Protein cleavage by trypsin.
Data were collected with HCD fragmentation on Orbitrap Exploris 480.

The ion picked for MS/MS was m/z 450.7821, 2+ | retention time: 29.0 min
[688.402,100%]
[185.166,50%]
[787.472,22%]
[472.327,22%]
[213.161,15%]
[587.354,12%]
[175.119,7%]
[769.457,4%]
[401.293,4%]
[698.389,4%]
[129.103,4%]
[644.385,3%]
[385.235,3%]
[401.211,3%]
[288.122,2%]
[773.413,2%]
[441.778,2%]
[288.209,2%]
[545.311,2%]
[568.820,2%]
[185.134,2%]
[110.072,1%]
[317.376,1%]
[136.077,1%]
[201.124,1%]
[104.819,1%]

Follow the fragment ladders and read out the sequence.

Precursor neutral mass is 899.550 Da (m/z 450.7821, charge state 2+).

Series: y; read from: C-terminus; start: water plus a proton (19.018):
y1 175.119: +156.101 = R
y3 401.293: +226.174 = tentatively L/I + L/I
y4 472.327: +71.034 = A
y5 587.354: +115.027 = D
y6 688.402: +101.048 = T
y7 787.472: +99.070 = V
Final y -> MH+: 113.08 = L/I

So far the sequence reads LVTDA<gap 226.174>R, with masses in place of the unread parts. L stands for leucine or isoleucine, which have the same mass.

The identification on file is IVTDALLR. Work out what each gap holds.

- LL: calculated 226.168, observed 226.174
Whole peptide: calculated 899.544 Da, measured 899.550.

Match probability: 99%
Peak identities: 175.119: y1; 185.166: a2; 201.124: internal-VT; 213.161: b2; 288.122: internal-TDA; 385.235: y7-H2O++; 401.293: y3; 441.778: precursor-H2O++; 472.327: y4; 587.354: y5; 688.402: y6; 769.457: y7-H2O; 787.472: y7